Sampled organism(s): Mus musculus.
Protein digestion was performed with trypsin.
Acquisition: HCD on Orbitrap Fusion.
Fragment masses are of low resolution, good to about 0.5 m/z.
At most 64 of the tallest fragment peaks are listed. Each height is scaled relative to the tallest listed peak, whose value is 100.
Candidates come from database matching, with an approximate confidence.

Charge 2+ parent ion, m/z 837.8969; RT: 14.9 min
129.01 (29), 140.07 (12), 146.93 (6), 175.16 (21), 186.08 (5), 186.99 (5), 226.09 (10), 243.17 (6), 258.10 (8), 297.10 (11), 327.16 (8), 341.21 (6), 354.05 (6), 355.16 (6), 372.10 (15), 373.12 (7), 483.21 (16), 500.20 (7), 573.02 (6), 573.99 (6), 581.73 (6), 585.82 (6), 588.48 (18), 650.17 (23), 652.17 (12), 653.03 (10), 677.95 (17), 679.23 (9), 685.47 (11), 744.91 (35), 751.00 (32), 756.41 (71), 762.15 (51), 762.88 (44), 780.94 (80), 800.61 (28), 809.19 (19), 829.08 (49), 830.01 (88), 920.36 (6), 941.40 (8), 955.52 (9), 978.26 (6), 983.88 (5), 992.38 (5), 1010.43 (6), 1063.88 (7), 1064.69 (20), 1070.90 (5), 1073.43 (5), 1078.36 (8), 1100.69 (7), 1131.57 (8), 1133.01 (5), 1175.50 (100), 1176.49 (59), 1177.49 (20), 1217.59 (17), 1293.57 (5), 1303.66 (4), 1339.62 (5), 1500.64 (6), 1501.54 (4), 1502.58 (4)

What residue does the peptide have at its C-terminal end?
Arginine, i.e. R.

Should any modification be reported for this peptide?
No, there is none to report.

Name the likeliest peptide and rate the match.
GEANKPSAADNKAMDR
Posterior probability: 99%
Other possibilities: nothing close

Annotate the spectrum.
175.16	y1
258.10	b3
354.05	b4-H2O
372.10	b4
483.21	b5-NH3
500.20	b5
588.48	y11²⁺
652.17	y12²⁺
744.91	y14²⁺
751.00	b15²⁺
800.61	y15-H2O²⁺
809.19	b9-NH3 or y15²⁺
829.08	prec-H2O²⁺
920.36	y8
941.40	b10
1078.36	y10
1175.50	y11
1176.49	y11 iso1
1303.66	y12
1500.64	b15
1501.54	b15 iso1

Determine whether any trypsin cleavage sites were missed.
Yes; the enzyme missed 1, after K12.

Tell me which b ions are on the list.
b3, b4, b5, b10 and b15.